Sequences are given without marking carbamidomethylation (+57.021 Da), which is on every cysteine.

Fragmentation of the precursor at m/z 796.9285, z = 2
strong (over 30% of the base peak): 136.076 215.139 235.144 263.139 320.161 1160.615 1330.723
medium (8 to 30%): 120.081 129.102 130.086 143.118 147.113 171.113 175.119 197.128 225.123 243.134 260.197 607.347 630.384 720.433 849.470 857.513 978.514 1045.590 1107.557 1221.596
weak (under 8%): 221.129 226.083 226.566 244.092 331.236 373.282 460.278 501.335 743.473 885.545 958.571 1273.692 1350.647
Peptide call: YVGLDSTNIEQLIK, very high, 99%
Molecular formula: C71H117N17O24; Monoisotopic mass: 1591.8457 Da; Precursor error: -2.1 ppm; Intensity explained: 70%; Protein: 1-deoxy-D-xylulose-5-phosphate synthase (dxs, H9U9M2); Species: Fervidobacterium pennivorans; Order not shown by the fragments: Y1-V2, S6-T7
Assigned peaks: a2 235.144; imm. Y 136.076; y12 1330.723; y10 1160.615; b3 320.161; b2 263.139; y1 147.113; y1-H2O 129.102; y9 1045.590; int GL-CO 143.118; y5 630.384; y2 260.197; y7 857.513; y1-NH3 130.086; int GL 171.113; y4 501.335; y6 743.473; y3 373.282; y11 1273.692
Further peaks fit a co-eluting peptide: ELENEEELFEALK/2 at m/z 796.89, with b2 243.134; y3 331.236; y4 460.278; y5 607.347; y6 720.433; y7 849.470; y8 978.514; y9 1107.557; y10 1221.596; y11 1350.647

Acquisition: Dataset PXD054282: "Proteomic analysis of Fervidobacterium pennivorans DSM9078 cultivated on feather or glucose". Sample species: Fervidobacterium pennivorans DSM 9078. Conditions of this sample: strain: DSM 9078; genome: CP003260. The peptides come from proteins digested with trypsin. Instrument | Orbitrap Exploris 480.